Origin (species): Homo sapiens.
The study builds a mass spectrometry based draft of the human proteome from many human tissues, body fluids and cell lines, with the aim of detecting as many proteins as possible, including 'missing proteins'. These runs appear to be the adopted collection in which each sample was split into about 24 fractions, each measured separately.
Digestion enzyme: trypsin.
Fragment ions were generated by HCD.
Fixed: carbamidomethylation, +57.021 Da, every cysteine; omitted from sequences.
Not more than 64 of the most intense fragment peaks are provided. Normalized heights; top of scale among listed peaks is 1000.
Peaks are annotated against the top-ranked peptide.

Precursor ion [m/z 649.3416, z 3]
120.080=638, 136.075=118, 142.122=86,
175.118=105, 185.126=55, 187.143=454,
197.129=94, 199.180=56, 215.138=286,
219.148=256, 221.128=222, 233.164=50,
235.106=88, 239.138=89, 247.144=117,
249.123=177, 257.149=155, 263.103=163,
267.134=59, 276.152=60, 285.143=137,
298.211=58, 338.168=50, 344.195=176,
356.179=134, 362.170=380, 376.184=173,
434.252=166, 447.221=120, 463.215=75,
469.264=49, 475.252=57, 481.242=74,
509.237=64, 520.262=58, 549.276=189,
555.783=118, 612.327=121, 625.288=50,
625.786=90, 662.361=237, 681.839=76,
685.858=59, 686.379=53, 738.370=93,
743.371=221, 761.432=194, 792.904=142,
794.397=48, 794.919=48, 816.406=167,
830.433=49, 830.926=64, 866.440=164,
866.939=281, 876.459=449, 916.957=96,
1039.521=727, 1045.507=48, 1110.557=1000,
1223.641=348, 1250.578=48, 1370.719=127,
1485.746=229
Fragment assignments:
175.118 → y1
434.252 → y3
549.276 → y4
662.361 → y5
761.432 → y6
876.459 → y7
1039.521 → y8
520.262 → y8^2+
1110.557 → y9
555.783 → y9^2+
1223.641 → y10
612.327 → y10^2+
1370.719 → y11
685.858 → y11^2+
1485.746 → y12
743.371 → y12^2+
792.904 → y13^2+
866.440 → y14^2+
916.957 → y15^2+
215.138 → b2
197.129 → b2-H2O
344.195 → b3-H2O
187.143 → a2
185.126 → int(LA)
219.148 → int(FV-CO)
221.128 → int(TF-CO)
235.106 → int(AY)
247.144 → int(FV)
249.123 → int(TF)
263.103 → int(DF)
362.170 → int(FVD)
376.184 → int(DFL)
447.221 → int(DFLA)
463.215 → int(TFVD)
475.252 → int(VDFL)
509.237 → int(FVDF)
120.080 → imm(F)
136.075 → imm(Y)
866.939 → y14^2+ iso1
Possible identities: {"ITFVDFLAYDVLDMKR": "confident, 99%"}
Formula: C91H140N20O25S
Error: +0.5 ppm
Explained intensity: 82%
Bond coverage: 14 of 15
Protein: Glutathione S-transferase Mu 5 (GSTM5, P46439)
Neutral mass: 1945.003 Da
Residues the ladder does not order: M14-K15